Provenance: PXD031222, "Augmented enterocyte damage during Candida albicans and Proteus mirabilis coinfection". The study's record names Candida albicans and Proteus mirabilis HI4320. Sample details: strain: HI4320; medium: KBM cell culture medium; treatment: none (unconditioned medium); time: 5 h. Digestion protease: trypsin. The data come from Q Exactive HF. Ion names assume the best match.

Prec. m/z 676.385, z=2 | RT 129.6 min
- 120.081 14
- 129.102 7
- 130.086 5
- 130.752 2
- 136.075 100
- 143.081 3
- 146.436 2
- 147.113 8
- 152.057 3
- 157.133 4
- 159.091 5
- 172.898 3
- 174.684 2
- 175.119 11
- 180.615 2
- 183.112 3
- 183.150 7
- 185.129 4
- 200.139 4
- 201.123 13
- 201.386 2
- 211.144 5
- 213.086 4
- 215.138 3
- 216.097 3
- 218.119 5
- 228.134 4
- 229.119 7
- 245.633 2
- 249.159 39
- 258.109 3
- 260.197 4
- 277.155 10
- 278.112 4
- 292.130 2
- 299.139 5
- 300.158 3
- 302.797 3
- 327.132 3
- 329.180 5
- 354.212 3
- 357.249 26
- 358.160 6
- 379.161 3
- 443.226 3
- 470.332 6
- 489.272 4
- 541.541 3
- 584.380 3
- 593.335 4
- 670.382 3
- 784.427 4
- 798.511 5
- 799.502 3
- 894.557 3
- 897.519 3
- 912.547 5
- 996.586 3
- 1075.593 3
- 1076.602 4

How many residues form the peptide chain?
Its length is 11 residues.

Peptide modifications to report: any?
No, there is none to report.

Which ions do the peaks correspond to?
immonium Y: 136.075
a2: 249.159
y3: 357.249
b2: 277.155
y1: 147.113
int LP-CO: 183.150
y1-H2O: 129.102
y4: 470.332
y8: 912.547
int LP: 211.144
int YY-CO: 299.139
y1-NH3: 130.086
y7: 798.511
int NTL: 329.180
int LN: 228.134
int LN-CO: 200.139
int YN: 278.112
y2: 260.197
int NT: 216.097
int YY: 327.132
int NTLN: 443.226
int YNT: 379.161
int TL: 215.138
y5: 584.380

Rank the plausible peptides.
LYYNTLNLPLK [99%]

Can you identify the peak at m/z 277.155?
m/z 277.155 represents b2, namely the first 2 residues (LY), charge 1+.

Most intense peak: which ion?
m/z 136.075 is identified as immonium Y, representing the immonium ion of tyrosine.